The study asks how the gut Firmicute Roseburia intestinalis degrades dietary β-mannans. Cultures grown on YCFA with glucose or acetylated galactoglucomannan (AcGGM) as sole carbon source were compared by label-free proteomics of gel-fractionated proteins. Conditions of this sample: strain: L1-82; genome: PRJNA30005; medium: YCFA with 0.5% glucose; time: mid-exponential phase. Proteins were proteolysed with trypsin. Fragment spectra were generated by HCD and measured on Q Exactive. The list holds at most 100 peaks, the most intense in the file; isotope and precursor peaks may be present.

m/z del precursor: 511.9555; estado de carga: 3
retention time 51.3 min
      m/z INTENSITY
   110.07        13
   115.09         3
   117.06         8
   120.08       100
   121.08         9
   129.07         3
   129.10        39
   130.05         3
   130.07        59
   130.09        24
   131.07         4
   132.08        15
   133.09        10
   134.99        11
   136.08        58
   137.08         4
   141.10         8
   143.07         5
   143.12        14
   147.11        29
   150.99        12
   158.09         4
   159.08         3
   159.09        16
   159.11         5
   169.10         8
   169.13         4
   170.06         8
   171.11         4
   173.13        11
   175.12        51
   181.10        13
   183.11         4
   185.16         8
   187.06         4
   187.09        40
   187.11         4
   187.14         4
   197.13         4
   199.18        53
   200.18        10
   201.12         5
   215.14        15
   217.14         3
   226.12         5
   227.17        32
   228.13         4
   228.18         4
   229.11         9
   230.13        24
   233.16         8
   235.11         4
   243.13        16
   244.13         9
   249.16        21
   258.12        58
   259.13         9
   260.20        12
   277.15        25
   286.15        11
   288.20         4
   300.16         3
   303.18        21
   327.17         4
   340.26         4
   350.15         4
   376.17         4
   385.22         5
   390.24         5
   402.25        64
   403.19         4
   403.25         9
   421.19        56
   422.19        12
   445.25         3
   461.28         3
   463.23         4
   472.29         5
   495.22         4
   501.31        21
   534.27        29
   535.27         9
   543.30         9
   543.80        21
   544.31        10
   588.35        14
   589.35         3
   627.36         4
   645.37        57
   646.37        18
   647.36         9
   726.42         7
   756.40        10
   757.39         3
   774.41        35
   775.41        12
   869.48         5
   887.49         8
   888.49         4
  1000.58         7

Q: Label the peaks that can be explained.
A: 402.25 is y3 | 136.08 is imm. Y | 258.12 is b2 | 645.37 is y6 | 421.19 is b3 | 199.18 is int(LI-CO) | 175.12 is y1 | 774.41 is y7 | 227.17 is int(LI) | 534.27 is b4 | 277.15 is int(YL) | 230.13 is a2 | 303.18 is y2 | 501.31 is y4 | 249.16 is int(YL-CO) | 646.37 is y6 M+1 | 243.13 is int(LE) | 159.09 is imm. W | 215.14 is int(LE-CO) | 588.35 is y5 | 422.19 is b3 M+1 | 775.41 is y7 M+1 | 286.15 is y2-NH3 | 200.18 is int(LI-CO) M+1 | 756.40 is y7-H2O | 259.13 is b2 M+1 | 244.13 is int(GSV) | 535.27 is b4 M+1 | 647.36 is b5 | 403.25 is y3 M+1 | 169.10 is int(SV-H2O) | 887.49 is y8 | 1000.58 is y9 | 869.48 is y8-H2O | 226.12 is int(GSV-H2O) | 159.11 is int(SV-CO) | 390.24 is int(YLI) | 385.22 is y3-NH3 | 187.11 is int(SV) | 627.36 is y6-H2O | 340.26 is int(LIL) | 228.18 is int(LI) M+1 | 463.23 is int(WYL) | 158.09 is y1-NH3 | 350.15 is int(WY) | 228.13 is int(VQ) | 888.49 is y8 M+1 | 137.08 is imm. Y M+1 | 589.35 is y5 M+1 | 300.16 is int(LEG) | 757.39 is y7-H2O M+1

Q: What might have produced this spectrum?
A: AWYLILEGSVVQR - almost certain

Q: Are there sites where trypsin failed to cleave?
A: Zero missed sites.

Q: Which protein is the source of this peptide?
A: Cyclic nucleotide-binding domain-containing protein (RIL182_03298, C7G6R8), residues 21 to 33.

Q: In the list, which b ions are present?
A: b2, b3, b4 and b5.